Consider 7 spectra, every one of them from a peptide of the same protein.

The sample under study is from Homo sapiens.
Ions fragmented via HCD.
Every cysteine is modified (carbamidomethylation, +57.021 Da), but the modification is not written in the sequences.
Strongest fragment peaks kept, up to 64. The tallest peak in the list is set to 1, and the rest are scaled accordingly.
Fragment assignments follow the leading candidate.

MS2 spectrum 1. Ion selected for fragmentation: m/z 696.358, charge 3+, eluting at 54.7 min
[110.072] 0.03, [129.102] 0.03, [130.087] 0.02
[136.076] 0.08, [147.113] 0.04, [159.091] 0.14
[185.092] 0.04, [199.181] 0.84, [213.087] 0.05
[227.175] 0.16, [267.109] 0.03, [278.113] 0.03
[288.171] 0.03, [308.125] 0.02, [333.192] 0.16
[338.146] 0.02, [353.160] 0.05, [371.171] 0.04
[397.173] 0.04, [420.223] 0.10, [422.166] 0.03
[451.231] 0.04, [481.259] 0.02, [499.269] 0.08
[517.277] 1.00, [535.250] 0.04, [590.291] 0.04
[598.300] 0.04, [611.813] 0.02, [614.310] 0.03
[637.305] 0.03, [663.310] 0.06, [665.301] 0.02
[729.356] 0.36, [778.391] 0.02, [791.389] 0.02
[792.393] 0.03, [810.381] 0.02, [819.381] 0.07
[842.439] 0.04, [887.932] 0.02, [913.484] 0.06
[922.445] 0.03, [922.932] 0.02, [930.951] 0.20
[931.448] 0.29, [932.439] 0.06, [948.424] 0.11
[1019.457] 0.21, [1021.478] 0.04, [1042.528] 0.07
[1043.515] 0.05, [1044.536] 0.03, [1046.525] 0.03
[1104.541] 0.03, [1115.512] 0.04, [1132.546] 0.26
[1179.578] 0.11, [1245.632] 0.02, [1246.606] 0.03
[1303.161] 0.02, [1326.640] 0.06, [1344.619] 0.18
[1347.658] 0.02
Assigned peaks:
* 517.277 = y4
* 199.181 = a2
* 729.356 = y6
* 931.448 = y16++ 13C
* 930.951 = y16++
* 227.175 = b2
* 333.192 = y2
* 159.091 = imm. W
* 1179.578 = y10
* 420.223 = y3
* 136.076 = imm. Y
* 499.269 = y4-H2O
* 1042.528 = y9
* 1326.640 = y11
* 913.484 = y8
* 213.087 = internal PD
* 353.160 = internal PSW-H2O
* 147.113 = y1
* 451.231 = internal HEAI
* 842.439 = y7
* 590.291 = y10++
* 371.171 = internal PSW
* 397.173 = internal PDPS
* 185.092 = internal PS
* 267.109 = internal HE
* 614.310 = b11-H2O++
* 110.072 = imm. H
* 278.113 = internal YN
* 922.445 = y16-NH3++
* 422.166 = internal SGYN
* 129.102 = y1-H2O
* 308.125 = internal SGY
* 130.087 = y1-NH3
* 1245.632 = b11
* 338.146 = internal HEA
Proposed sequence: LISGYNLFHEAIPDPSWK (confidence 99%)

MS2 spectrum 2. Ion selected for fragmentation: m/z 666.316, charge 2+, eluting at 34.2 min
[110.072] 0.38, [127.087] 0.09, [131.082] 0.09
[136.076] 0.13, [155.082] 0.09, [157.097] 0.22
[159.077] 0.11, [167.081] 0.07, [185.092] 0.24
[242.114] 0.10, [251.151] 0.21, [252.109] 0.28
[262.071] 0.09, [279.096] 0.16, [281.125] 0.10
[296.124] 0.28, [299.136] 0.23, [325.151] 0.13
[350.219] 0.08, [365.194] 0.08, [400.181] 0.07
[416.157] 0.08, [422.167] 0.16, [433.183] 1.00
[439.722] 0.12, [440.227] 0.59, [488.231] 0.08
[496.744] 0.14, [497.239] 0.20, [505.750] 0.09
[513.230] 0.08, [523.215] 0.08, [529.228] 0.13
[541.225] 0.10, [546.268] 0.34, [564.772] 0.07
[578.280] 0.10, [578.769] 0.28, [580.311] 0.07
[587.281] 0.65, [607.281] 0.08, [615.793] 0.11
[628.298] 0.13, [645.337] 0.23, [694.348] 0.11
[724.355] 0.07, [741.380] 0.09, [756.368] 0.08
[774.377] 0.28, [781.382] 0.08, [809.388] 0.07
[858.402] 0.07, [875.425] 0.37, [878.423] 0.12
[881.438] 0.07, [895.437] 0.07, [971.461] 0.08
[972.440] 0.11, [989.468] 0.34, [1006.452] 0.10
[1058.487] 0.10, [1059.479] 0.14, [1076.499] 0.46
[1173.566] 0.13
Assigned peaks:
* 433.183 = y3
* 587.281 = y10++
* 1076.499 = y9
* 110.072 = imm. H
* 875.425 = y7
* 546.268 = y4
* 989.468 = y8
* 578.769 = y10-NH3++
* 296.124 = y2
* 774.377 = y6
* 252.109 = internal HN
* 185.092 = internal PS
* 299.136 = internal PSN
* 645.337 = y5
* 157.097 = internal PS-CO
* 251.151 = internal IH
* 279.096 = y2-NH3
* 1059.479 = y9-NH3
* 325.151 = b4-H2O
* 136.076 = imm. Y
* 628.298 = internal PSNTEV
* 1173.566 = y10
* 529.228 = internal PSNTE
* 159.077 = b2
* 972.440 = y8-NH3
* 615.793 = y11++
* 281.125 = internal PSN-H2O
* 578.280 = y10-H2O++
* 541.225 = b6-NH3
* 242.114 = internal GPS
* 1058.487 = y9-H2O
* 155.082 = internal GP
* 127.087 = internal GP-CO
* 131.082 = a2
* 416.157 = y3-NH3
* 607.281 = y11-NH3++
* 350.219 = internal VIH
* 971.461 = y8-H2O
* 365.194 = internal IHN
* 756.368 = y6-H2O
* 881.438 = b9-H2O
* 167.081 = internal PS-H2O
* 400.181 = internal PSNT
* 858.402 = y7-NH3
Proposed sequence: TGPSNTEVIHNY (confidence 99%)

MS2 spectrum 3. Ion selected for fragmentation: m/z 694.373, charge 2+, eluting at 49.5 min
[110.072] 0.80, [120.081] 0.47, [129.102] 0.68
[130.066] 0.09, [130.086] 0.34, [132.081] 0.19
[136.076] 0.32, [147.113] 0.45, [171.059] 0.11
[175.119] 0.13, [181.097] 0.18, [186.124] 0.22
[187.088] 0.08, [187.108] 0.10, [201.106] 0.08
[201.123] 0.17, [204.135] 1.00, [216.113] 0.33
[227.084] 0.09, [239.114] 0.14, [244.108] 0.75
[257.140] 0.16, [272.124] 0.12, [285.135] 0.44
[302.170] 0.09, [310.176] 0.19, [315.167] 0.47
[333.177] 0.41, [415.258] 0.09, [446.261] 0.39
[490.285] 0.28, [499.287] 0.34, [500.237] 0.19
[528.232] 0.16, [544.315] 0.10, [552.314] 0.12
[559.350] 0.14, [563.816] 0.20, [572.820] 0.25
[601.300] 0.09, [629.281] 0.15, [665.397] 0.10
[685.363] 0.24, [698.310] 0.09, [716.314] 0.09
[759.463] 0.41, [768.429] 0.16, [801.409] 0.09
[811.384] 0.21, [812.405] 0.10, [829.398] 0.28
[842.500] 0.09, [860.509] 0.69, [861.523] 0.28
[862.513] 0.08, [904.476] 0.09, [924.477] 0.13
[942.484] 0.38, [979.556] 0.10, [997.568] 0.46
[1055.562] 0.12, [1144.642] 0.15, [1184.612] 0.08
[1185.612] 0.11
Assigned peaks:
* 204.135 = y2
* 110.072 = imm. H
* 244.108 = b2
* 860.509 = y8
* 129.102 = y1-H2O
* 120.081 = imm. F
* 315.167 = y3-H2O
* 997.568 = y9
* 147.113 = y1
* 285.135 = internal FH
* 333.177 = y3
* 759.463 = y7
* 446.261 = y4
* 942.484 = b8
* 499.287 = y9++
* 130.086 = y1-NH3
* 216.113 = a2
* 490.285 = y9-H2O++
* 829.398 = b7
* 572.820 = y10++
* 685.363 = prec-H2O++
* 186.124 = y2-H2O
* 811.384 = b7-H2O
* 563.816 = y10-H2O++
* 500.237 = a4
* 201.123 = internal SL
* 528.232 = b4
* 257.140 = internal FH-CO
* 629.281 = b5
* 1144.642 = y10
* 239.114 = internal HT
* 559.350 = y5
* 924.477 = b8-H2O
* 1055.562 = b9
* 1185.612 = b10 13C
* 187.108 = y2-NH3
* 979.556 = y9-H2O
* 415.258 = internal TSLI
* 302.170 = internal TSL
* 716.314 = b6
* 801.409 = a7
* 698.310 = b6-H2O
* 842.500 = y8-H2O
* 1184.612 = b10
Proposed sequence: GWFHTSLILEGK (confidence 99%)

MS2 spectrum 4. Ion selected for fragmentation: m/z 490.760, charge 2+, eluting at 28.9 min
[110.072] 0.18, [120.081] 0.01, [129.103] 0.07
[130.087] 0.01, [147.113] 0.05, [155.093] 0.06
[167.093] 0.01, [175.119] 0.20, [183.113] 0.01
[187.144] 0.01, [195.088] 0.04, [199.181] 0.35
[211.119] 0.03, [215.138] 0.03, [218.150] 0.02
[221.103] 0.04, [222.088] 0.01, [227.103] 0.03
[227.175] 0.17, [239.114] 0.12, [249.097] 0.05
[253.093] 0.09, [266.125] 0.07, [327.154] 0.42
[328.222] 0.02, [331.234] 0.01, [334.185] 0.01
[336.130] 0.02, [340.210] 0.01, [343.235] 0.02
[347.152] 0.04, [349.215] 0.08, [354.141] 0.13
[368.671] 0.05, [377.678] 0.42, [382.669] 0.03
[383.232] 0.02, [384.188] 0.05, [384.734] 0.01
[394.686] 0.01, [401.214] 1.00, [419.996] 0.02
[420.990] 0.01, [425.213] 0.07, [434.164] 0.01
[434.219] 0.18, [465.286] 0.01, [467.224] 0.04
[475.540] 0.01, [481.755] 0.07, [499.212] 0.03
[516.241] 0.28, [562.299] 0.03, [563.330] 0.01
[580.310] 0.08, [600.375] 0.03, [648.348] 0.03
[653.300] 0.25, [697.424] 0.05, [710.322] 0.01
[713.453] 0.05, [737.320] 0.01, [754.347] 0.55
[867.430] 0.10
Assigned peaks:
* 401.214 = y3
* 754.347 = y6
* 377.678 = y6++
* 327.154 = y5++
* 199.181 = a2
* 516.241 = y4
* 653.300 = y5
* 175.119 = y1
* 110.072 = imm. H
* 434.219 = y7++
* 227.175 = b2
* 354.141 = internal THD
* 239.114 = internal TH
* 867.430 = y7
* 253.093 = internal HD
* 580.310 = b5
* 425.213 = y7-H2O++
* 481.755 = prec-H2O++
* 368.671 = y6-H2O++
* 384.188 = y3-NH3
* 221.103 = internal TH-H2O
* 467.224 = internal LTHD
* 215.138 = internal LT
* 562.299 = b5-H2O
* 227.103 = internal PE
* 211.119 = internal TH-CO
* 499.212 = y4-NH3
* 328.222 = b3
* 336.130 = internal THD-H2O
* 187.144 = internal LT-CO
* 737.320 = y6-NH3
* 465.286 = b4
Proposed sequence: ILTHDPER (confidence 99%)

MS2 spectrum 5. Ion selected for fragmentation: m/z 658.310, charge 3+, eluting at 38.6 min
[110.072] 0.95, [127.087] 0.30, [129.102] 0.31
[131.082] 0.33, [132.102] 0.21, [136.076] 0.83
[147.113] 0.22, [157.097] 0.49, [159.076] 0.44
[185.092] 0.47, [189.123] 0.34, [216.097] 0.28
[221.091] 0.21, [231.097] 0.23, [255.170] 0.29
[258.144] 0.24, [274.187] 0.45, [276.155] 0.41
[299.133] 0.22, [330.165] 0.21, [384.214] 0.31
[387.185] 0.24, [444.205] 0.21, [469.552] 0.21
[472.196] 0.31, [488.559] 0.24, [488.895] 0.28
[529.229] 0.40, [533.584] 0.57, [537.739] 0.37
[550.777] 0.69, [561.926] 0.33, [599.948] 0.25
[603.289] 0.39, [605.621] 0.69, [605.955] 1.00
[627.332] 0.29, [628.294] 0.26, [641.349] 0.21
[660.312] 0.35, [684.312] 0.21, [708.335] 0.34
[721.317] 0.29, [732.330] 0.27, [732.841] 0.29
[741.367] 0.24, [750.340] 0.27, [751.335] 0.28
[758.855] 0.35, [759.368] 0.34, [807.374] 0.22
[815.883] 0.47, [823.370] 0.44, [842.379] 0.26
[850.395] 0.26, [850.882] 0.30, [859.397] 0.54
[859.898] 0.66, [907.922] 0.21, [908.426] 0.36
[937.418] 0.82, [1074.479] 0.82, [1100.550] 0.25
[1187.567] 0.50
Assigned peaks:
* 605.955 = y17+++ 13C
* 110.072 = imm. H
* 136.076 = imm. Y
* 937.418 = y9
* 1074.479 = y10
* 605.621 = y17+++
* 859.898 = y16++ 13C
* 859.397 = y16++
* 1187.567 = y11
* 157.097 = internal PS-CO
* 185.092 = internal PS
* 815.883 = y15++
* 823.370 = y8
* 159.076 = b2
* 529.229 = y10-NH3++
* 603.289 = y6
* 537.739 = y10++
* 908.426 = y17++ 13C
* 660.312 = y7
* 758.855 = y14++
* 189.123 = y2
* 708.335 = y13++
* 131.082 = a2
* 472.196 = internal HNYG
* 850.882 = y16-NH3++
* 216.097 = internal NT
* 750.340 = y14-NH3++
* 628.294 = internal PSNTEV
* 850.395 = y16-H2O++
* 231.097 = internal TE
* 807.374 = y15-NH3++
* 299.133 = internal PSN
* 907.922 = y17++
* 444.205 = internal NTEV
* 132.102 = y1
* 221.091 = internal YG
* 330.165 = internal TEV
Proposed sequence: TGPSNTEVIHNYGHGGYGL (confidence 99%)

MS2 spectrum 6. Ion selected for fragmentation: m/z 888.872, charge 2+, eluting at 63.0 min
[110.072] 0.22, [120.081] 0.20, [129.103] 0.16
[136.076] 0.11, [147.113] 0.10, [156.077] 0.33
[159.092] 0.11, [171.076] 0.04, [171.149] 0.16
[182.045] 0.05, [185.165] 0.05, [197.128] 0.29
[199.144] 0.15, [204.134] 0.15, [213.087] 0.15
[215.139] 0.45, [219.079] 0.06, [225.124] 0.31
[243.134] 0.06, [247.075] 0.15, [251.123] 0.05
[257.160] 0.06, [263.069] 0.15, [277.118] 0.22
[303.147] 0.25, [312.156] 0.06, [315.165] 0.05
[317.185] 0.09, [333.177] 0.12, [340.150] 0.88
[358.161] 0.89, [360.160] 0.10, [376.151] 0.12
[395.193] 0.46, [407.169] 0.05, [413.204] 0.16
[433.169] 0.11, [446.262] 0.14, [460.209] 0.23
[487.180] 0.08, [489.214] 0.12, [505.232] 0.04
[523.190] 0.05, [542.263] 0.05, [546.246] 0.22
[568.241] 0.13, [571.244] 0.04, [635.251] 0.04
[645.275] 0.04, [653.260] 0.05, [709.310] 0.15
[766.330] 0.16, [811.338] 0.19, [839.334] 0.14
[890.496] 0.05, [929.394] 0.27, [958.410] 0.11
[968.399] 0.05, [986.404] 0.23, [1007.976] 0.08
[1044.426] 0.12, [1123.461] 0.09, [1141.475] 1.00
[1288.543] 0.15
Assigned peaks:
* 1141.475 = y9
* 358.161 = b3
* 340.150 = b3-H2O
* 215.139 = a2
* 156.077 = y1
* 225.124 = b2-H2O
* 929.394 = y7
* 303.147 = y2
* 546.246 = y4
* 110.072 = imm. H
* 120.081 = imm. F
* 766.330 = y6
* 709.310 = y5
* 247.075 = internal DM
* 213.087 = internal PD
* 376.151 = internal PDY
* 1044.426 = y8
* 433.169 = internal PDYG
* 159.092 = imm. W
* 136.076 = imm. Y
* 360.160 = internal LDM
* 1123.461 = y9-H2O
* 219.079 = internal DM-CO
* 243.134 = b2
* 653.260 = internal PDYGYG
* 407.169 = internal YGW
* 571.244 = y9++
Proposed sequence: ELDMFPDYGYGWFH (confidence 99%)

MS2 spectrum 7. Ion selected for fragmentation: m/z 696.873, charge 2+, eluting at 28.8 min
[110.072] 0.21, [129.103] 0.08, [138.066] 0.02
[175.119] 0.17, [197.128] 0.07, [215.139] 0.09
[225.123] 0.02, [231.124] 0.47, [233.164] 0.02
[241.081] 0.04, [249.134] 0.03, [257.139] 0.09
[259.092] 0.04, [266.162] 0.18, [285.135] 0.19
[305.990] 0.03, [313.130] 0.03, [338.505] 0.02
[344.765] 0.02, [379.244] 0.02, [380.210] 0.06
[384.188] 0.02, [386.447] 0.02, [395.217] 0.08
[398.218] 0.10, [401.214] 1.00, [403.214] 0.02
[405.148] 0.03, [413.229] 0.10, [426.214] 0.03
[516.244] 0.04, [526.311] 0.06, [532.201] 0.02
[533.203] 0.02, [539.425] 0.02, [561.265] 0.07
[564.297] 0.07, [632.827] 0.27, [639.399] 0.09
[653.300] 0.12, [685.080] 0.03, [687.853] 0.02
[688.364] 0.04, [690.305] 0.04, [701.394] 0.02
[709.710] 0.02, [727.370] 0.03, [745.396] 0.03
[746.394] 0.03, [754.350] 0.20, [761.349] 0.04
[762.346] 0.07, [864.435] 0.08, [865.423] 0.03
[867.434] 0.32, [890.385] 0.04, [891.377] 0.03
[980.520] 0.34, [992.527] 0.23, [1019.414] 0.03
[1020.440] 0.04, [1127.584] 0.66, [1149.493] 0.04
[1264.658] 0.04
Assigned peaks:
* 401.214 = y3
* 1127.584 = y9
* 980.520 = y8
* 867.434 = y7
* 632.827 = y10++
* 992.527 = b8
* 110.072 = imm. H
* 754.350 = y6
* 285.135 = internal HF
* 266.162 = b2
* 175.119 = y1
* 653.300 = y5
* 413.229 = b3
* 398.218 = internal HFI
* 257.139 = internal HF-CO
* 215.139 = internal LT
* 639.399 = b5
* 395.217 = b3-H2O
* 564.297 = y9++
* 197.128 = internal LT-H2O
* 526.311 = b4
* 688.364 = prec-NH3++
* 516.244 = y4
* 1264.658 = y10
* 249.134 = b2-NH3
* 384.188 = y3-NH3
Proposed sequence: KHFILTHDPER (confidence 99%)

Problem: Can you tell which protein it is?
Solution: D-amino-acid oxidase (DAO, P14920).

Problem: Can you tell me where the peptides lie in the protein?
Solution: LISGYNLFHEAIPDPSWK (91-108), ELDMFPDYGYGWFH (121-134), GWFHTSLILEGK (131-142), KHFILTHDPER (211-221), ILTHDPER (214-221), TGPSNTEVIHNY (298-309), TGPSNTEVIHNYGHGGYGL (298-316).

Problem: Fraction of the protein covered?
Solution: Covered residues: 70/347 (20%).